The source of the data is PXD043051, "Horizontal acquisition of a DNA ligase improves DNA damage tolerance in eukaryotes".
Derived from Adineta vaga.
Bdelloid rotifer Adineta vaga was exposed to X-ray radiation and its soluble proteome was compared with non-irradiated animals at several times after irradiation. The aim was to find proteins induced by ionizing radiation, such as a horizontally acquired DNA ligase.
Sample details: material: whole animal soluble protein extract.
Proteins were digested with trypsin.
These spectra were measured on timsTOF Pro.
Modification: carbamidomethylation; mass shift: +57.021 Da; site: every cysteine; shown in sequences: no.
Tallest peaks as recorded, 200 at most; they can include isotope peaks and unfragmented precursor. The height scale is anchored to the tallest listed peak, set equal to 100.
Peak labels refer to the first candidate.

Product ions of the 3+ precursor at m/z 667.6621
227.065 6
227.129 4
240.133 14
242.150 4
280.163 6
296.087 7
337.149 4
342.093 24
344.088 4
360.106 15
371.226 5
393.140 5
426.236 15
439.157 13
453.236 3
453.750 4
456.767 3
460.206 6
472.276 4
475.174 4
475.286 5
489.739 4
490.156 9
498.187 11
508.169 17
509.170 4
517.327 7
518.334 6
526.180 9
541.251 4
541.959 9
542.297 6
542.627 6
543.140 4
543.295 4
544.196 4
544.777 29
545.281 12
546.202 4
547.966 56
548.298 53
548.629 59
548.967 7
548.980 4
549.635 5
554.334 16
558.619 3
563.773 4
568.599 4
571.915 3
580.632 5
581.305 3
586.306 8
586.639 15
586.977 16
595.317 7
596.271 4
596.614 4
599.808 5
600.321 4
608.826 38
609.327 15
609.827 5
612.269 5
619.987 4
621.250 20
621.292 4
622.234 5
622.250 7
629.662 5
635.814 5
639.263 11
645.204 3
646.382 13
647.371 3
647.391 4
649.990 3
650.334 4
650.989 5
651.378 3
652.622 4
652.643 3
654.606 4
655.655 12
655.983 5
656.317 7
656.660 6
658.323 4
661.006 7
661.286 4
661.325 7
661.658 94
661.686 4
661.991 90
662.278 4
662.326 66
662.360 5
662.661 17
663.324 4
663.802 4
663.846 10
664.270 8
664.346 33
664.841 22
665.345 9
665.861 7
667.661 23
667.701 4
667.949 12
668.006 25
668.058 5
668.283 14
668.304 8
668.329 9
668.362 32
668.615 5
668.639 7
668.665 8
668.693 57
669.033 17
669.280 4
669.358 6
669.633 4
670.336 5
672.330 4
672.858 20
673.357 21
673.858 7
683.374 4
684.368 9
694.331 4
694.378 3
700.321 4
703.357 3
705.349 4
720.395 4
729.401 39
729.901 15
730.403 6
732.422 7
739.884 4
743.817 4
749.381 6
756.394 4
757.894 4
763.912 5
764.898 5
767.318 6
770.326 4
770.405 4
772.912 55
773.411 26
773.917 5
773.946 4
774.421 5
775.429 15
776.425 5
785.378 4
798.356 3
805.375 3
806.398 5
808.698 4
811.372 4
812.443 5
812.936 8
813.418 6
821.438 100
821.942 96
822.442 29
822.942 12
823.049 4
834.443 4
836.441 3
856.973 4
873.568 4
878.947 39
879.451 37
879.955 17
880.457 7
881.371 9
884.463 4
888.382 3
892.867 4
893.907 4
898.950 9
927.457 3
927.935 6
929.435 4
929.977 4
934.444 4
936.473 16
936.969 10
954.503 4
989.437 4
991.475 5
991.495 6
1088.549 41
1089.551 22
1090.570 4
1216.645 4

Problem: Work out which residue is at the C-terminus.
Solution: Lysine, K.

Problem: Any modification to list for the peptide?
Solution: No, none to report.

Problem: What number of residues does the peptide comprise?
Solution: Residue count: 17.

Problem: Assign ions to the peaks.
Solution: 821.438 (y14++), 821.942 (y14++ 13C), 661.658 (parent-H2O+++), 661.991 (parent-H2O+++ 13C), 662.326 (parent-H2O+++ 13C2), 548.629 (y14+++ 13C2), 547.966 (y14+++), 772.912 (y13++), 548.298 (y14+++ 13C), 1088.549 (y9+), 878.947 (y15++), 729.401 (y12++), 608.826 (y10++), 879.451 (y15++ 13C), 664.346 (y11-NH3++), 544.777 (y9++), 822.442 (y14++ 13C2), 773.411 (y13++ 13C), 342.093 (b3-H2O+), 667.661 (parent+++), 664.841 (y11-NH3++ 13C), 1089.551 (y9+ 13C), 673.357 (y11++ 13C), 672.858 (y11++), 879.955 (y15++ 13C2), 662.661 (parent-H2O+++ 13C3), 586.977 (y15+++ 13C2), 936.473 (y16++), 554.334 (int PSLQK), 609.327 (y10++ 13C), 586.639 (y15+++ 13C), 729.901 (y12++ 13C), 775.429 (y6+), 360.106 (b3+), 426.236 (int PSLQ), 646.382 (y5+), 822.942 (y14++ 13C3), 545.281 (y9++ 13C), 639.263 (b6-H2O+), 936.969 (y16++ 13C), 663.846 (y11-H2O++), 665.345 (y11-NH3++ 13C2), 526.180 (b5-H2O+), 586.306 (y15+++), 812.936 (y14-NH3++), 548.967 (y14+++ 13C3), 673.858 (y11++ 13C2), 517.327 (y4+), 880.457 (y15++ 13C3), 730.403 (y12++ 13C2), 991.495 (y8+), 227.065 (b2-H2O+), 767.318 (b7-H2O+), 927.935 (b16++), 773.917 (y13++ 13C2), 763.912 (y13-H2O++), 609.827 (y10++ 13C2), 774.421 (y13++ 13C3), 812.443 (y14-H2O++), 599.808 (y10-H2O++), 720.395 (y12-H2O++), 647.391 (y5+ 13C), 1216.645 (y10+), 242.150 (int LQ), 600.321 (y10-NH3++), 544.196 (b5+), 927.457 (y16-H2O++)

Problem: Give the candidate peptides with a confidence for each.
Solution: EDDPSLQKPSEEEIKEK [very strong]